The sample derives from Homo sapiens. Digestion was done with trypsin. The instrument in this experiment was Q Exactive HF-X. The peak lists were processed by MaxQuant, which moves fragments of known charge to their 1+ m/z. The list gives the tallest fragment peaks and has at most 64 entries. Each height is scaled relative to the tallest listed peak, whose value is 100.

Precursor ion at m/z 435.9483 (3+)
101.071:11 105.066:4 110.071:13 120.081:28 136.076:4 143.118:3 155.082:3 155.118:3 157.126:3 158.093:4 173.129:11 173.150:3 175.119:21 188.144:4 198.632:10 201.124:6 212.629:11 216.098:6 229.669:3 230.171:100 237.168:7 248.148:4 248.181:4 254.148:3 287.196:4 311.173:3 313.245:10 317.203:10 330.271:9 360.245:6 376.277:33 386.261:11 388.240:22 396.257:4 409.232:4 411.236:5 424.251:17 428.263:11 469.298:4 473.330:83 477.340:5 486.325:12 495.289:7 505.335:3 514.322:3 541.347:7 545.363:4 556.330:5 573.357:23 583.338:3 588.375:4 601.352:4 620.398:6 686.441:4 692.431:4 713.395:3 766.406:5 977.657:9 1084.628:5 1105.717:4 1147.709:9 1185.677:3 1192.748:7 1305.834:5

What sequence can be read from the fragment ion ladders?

The precursor has m/z 435.9483 and charge 3+, which gives a neutral mass of 1304.823 Da.

The y ions, taken from the C-terminus, build up from water plus a proton (19.018):
y1 376.277: +357.259 = K(+229.16)
y2 473.330: +97.053 = P
y3 620.398: +147.068 = F
y4 977.657: +357.259 = K(+229.16)
y5 1105.717: +128.060 = Q
y6 1192.748: +87.031 = S
Final y -> MH+: 113.08 = L/I

b series | from N-terminus | start H+ (1.007):
b2 201.124: +200.117 = maybe L/I + S, or T + V; order not shown
b4 686.441: +485.317 = maybe K(+229.16) + Q; order not shown
The last b ion falls 601.38 short of MH+ minus water, which corresponds to a gap, left open

Peptide match LSQK(tmt)FPK(tmt); calc. mass 1304.822 Da. The mass differences alone cannot distinguish L from I.

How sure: 99%
Fragment ions: 101.071 Q immonium, 120.081 F immonium, 173.129 a2, 201.124 b2, 230.171 intact tag, 237.168 y2++, 311.173 b3-H2O, 376.277 y1, 473.330 y2, 573.357 int(SQK(tmt)), 620.398 y3, 686.441 b4, 977.657 y4, 1105.717 y5, 1192.748 y6, 1305.834 p